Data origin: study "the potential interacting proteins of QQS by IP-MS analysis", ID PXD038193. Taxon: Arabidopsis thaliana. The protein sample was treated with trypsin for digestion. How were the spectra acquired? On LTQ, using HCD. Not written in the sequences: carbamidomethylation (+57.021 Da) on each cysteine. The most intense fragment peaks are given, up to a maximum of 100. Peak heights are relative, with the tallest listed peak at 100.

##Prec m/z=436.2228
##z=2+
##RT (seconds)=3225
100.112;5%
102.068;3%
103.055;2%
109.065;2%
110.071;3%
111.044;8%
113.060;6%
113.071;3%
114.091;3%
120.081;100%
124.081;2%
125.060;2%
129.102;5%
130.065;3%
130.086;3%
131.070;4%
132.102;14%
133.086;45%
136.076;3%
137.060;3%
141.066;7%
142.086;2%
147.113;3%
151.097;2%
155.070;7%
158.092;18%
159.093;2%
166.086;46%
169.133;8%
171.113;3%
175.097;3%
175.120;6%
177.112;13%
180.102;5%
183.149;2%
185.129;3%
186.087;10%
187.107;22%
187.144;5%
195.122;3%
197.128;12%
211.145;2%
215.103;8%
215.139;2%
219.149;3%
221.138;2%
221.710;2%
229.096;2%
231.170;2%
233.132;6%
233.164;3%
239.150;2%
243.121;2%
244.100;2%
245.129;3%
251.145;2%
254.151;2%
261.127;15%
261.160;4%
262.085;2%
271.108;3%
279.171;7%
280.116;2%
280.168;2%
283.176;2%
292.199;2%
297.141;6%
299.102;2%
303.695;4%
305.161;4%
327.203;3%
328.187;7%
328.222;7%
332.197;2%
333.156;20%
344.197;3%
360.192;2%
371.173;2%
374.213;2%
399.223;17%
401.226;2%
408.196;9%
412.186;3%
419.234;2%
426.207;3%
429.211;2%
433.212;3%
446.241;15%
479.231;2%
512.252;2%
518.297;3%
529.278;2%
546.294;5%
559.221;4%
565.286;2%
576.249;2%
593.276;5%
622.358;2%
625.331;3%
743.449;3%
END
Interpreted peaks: 166.086 = y1, 279.171 = y2, 426.207 = y3, 186.087 = b2, 333.156 = b3, 446.241 = b4, 593.276 = b5, 261.160 = y2-H2O, 408.196 = y3-H2O, 622.358 = y5-CH4SO, 429.211 = b4-NH3, 529.278 = b5-CH4SO, 576.249 = b5-NH3, 158.092 = a2, 305.161 = a3, 332.197 = internal AFL, 374.213 = internal LM(+15.99)L, 479.231 = internal AFLM(+15.99), 120.081 = imm F
Assignment: NAFLM(+15.99)LF, 0.95
Modified residues: oxidation on M5
Formula: C42H62N8O10S
Monoisotopic mass: 870.4310 Da
Bond coverage: 5 of 6
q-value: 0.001
Observed mass: 870.431 Da
Termini: one end was not made by the enzyme
Stretches of unproven order: N1-A2